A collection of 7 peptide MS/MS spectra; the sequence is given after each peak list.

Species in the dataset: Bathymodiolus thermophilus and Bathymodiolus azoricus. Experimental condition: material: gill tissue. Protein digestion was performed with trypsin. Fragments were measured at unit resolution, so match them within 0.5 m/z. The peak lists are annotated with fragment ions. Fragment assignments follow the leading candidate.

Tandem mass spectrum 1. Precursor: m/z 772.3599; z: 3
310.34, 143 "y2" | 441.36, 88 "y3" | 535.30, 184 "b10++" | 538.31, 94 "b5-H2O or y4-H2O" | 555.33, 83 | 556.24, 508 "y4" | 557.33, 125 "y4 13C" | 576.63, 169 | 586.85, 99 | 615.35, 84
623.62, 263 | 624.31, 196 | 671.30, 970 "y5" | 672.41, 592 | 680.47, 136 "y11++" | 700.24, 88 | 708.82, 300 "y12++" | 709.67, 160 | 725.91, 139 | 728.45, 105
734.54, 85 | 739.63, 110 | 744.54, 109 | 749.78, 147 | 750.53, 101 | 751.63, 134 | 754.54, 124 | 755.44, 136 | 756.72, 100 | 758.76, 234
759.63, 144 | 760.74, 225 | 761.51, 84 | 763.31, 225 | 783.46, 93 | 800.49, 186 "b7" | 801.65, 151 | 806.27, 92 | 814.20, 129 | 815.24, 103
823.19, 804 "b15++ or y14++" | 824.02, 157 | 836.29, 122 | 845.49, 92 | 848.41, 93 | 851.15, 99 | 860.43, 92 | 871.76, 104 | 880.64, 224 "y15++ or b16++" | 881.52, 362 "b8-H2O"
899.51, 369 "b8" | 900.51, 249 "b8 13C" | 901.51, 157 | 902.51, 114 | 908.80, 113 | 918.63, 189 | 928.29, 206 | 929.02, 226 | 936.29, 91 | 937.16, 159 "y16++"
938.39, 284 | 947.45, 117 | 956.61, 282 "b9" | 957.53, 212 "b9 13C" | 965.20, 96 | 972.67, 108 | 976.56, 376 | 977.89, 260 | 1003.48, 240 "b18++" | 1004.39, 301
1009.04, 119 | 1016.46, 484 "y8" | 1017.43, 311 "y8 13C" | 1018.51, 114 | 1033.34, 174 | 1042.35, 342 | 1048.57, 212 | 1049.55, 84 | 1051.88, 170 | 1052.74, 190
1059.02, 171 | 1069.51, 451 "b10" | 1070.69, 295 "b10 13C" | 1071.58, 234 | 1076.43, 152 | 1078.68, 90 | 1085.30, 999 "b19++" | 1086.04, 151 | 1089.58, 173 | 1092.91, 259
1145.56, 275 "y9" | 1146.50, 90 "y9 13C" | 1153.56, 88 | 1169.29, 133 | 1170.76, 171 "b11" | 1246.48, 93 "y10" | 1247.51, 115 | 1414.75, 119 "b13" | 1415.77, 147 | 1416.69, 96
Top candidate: LTEVLDEVGLTEDMVDDMYK (99%)

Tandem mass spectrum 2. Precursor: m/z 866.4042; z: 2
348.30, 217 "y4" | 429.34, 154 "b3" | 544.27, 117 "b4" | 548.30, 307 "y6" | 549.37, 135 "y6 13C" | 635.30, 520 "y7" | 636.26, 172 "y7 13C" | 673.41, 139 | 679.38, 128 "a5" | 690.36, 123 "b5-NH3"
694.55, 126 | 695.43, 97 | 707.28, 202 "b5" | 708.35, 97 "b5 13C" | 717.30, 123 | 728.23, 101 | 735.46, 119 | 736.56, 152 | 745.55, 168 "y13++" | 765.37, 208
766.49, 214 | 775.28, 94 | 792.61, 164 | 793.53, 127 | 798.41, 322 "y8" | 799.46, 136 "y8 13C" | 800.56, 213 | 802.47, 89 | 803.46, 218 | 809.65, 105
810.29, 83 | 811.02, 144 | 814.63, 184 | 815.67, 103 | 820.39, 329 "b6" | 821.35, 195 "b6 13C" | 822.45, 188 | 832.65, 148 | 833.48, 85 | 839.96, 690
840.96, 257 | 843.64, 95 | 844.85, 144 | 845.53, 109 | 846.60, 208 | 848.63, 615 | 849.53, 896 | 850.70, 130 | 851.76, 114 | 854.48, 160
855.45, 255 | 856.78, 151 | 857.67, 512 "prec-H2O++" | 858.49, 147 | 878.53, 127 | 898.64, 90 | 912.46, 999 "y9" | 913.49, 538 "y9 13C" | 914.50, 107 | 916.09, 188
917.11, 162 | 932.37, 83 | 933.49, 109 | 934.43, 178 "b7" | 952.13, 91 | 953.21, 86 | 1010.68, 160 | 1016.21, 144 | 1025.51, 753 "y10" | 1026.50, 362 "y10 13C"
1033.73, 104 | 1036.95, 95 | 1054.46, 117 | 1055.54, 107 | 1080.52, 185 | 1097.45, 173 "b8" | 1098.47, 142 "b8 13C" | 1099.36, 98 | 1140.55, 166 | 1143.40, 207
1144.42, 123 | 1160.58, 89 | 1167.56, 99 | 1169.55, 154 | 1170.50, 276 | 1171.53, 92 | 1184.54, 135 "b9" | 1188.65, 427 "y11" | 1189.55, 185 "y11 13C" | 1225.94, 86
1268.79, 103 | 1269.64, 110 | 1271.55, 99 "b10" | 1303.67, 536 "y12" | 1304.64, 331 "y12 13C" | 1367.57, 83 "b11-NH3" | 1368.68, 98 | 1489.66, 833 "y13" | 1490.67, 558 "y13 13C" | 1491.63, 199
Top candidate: NQWDYINYSSLGSGK (99%)

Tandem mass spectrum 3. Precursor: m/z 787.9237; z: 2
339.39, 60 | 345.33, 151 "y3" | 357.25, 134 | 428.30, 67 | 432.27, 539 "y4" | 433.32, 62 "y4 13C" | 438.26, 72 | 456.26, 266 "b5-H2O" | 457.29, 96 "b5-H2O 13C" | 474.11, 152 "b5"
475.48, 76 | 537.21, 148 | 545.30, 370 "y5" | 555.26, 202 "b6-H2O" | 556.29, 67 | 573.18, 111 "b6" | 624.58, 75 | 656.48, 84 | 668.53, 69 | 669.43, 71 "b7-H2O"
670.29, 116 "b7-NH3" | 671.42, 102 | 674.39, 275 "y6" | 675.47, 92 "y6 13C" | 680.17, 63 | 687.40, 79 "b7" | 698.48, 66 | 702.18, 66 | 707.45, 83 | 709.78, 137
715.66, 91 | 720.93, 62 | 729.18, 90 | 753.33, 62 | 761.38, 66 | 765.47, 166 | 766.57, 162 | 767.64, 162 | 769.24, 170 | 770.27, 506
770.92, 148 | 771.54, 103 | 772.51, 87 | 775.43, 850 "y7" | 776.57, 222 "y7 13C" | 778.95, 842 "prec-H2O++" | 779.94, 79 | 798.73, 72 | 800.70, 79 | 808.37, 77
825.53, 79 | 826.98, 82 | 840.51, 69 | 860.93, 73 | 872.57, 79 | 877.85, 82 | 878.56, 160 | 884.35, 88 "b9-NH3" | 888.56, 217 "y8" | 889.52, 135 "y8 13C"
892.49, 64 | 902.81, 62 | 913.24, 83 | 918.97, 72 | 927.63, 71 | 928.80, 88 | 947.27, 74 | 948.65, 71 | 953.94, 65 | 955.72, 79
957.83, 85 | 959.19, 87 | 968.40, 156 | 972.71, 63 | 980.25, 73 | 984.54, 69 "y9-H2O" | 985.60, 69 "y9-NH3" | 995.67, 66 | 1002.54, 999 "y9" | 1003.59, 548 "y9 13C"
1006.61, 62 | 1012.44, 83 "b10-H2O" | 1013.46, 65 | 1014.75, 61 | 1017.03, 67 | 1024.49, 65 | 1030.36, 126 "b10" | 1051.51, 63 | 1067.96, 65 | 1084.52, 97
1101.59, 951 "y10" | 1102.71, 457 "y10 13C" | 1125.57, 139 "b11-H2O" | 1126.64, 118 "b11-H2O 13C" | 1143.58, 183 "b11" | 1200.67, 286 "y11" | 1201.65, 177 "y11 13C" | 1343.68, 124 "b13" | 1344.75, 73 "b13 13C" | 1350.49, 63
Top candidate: TDGTVVNLTEISLGR (99%)

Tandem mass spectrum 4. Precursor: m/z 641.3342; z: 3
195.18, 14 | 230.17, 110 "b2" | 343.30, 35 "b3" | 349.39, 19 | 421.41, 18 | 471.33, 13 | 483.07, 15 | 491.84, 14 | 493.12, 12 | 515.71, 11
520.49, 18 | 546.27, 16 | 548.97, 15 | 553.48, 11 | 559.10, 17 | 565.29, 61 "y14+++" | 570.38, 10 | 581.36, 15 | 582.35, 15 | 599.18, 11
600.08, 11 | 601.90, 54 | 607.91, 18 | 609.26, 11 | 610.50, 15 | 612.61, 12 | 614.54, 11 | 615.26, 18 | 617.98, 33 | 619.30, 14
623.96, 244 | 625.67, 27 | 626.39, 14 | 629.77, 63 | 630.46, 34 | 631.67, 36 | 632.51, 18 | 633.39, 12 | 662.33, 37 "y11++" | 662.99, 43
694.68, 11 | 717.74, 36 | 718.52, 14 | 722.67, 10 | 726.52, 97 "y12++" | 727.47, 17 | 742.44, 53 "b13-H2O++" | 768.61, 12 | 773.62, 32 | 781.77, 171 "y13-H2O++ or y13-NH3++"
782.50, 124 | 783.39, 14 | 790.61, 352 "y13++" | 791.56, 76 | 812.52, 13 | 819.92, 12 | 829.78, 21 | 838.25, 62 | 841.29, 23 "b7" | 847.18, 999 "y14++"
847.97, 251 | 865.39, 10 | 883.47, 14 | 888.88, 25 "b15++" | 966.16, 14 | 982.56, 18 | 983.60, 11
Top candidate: TQIQQNQVVADYLHHK (99%)

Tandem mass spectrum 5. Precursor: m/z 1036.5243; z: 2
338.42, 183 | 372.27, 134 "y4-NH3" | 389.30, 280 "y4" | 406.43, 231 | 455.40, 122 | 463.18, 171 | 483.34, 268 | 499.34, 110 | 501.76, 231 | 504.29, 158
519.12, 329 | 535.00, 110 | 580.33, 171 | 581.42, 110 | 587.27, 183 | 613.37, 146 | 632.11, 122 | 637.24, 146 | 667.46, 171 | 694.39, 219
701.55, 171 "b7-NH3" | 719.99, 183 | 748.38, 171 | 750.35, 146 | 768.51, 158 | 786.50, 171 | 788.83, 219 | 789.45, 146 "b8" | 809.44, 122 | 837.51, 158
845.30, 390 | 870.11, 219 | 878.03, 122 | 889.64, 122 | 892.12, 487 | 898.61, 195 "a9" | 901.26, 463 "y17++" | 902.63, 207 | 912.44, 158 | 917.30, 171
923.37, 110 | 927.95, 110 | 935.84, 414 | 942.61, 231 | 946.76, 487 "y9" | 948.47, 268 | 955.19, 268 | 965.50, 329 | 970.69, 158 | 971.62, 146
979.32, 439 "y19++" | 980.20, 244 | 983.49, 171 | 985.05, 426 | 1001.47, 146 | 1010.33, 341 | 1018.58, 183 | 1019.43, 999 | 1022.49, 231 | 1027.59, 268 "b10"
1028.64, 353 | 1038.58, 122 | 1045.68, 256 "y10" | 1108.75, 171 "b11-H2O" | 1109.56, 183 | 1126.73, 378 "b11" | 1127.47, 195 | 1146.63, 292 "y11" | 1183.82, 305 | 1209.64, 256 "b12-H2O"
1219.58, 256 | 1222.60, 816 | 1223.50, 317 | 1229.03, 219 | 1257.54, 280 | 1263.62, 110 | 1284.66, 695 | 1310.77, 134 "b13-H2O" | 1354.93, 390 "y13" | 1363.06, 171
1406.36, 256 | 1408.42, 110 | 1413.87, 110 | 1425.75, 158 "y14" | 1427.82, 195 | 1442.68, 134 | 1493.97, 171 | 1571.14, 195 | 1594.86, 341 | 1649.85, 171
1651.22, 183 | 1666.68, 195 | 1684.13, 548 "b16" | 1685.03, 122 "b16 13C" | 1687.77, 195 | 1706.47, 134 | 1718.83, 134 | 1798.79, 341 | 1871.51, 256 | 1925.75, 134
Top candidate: DGVNFNAAHTVTTIEINAGK (99%)

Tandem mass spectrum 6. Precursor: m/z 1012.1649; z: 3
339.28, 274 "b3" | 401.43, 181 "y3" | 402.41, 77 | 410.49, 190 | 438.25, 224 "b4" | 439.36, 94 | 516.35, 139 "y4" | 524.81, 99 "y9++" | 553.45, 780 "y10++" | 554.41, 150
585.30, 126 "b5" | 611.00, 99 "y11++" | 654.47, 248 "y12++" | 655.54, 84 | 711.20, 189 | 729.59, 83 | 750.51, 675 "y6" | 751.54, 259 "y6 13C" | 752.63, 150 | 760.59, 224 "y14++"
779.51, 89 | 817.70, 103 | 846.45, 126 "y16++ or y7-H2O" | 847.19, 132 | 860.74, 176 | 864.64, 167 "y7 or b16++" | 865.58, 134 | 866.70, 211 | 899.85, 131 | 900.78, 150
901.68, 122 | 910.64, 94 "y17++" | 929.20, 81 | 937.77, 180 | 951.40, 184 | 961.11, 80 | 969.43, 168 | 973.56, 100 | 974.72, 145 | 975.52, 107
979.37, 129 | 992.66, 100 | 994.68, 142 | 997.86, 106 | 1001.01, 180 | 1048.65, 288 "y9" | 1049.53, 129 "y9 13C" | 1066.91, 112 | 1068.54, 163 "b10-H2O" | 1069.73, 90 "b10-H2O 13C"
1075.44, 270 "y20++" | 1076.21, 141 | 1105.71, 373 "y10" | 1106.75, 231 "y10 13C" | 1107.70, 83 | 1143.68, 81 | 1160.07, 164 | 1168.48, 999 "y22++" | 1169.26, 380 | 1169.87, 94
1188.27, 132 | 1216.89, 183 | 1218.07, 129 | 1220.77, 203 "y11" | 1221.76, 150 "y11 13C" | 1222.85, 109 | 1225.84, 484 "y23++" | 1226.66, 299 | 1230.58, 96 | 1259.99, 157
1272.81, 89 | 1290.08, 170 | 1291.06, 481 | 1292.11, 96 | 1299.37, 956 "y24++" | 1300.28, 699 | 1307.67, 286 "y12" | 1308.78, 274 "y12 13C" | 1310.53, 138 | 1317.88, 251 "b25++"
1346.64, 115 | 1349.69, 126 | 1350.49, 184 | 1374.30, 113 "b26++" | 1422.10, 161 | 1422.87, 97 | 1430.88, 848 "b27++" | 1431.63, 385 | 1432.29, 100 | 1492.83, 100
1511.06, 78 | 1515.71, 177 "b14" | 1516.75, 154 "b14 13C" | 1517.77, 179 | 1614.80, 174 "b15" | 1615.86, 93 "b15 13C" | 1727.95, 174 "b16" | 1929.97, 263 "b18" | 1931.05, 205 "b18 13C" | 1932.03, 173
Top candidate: [Gln->pyro-Glu]-QINVFDGETVEKGDVISDGPSNPHDILR (99%)

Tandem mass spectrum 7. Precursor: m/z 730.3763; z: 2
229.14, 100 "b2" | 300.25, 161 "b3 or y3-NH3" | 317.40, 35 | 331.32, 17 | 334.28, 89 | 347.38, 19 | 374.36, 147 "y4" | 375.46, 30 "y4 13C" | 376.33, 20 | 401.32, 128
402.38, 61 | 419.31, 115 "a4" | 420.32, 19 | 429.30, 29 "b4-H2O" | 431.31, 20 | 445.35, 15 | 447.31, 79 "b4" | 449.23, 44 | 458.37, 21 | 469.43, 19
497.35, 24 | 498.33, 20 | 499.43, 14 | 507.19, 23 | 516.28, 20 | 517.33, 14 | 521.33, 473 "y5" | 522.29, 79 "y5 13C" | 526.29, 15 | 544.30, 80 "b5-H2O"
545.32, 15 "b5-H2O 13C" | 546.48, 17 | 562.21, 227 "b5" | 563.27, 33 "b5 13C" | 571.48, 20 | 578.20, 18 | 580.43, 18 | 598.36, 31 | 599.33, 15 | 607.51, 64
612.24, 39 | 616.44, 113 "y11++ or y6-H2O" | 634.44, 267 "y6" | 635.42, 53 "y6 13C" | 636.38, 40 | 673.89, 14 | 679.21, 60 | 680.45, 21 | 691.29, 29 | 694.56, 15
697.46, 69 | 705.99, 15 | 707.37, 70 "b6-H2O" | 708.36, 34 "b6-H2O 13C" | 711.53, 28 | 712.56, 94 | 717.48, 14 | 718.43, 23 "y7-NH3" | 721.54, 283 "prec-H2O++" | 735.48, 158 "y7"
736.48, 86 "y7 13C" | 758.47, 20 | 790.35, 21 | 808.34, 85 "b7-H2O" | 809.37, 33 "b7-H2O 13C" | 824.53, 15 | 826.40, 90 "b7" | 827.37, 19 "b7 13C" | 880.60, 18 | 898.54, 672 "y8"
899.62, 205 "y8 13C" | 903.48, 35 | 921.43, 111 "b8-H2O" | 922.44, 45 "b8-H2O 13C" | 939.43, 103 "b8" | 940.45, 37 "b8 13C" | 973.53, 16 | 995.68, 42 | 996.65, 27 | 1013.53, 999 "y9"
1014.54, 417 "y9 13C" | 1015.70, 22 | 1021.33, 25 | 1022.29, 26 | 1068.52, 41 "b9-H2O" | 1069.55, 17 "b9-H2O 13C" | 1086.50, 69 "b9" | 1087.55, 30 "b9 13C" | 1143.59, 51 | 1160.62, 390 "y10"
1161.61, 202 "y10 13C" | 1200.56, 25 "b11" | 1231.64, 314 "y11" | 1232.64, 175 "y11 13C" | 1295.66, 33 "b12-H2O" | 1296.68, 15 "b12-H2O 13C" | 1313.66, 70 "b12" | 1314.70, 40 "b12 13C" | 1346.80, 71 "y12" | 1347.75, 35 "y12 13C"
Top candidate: LDAFDYTIFGGLK (99%)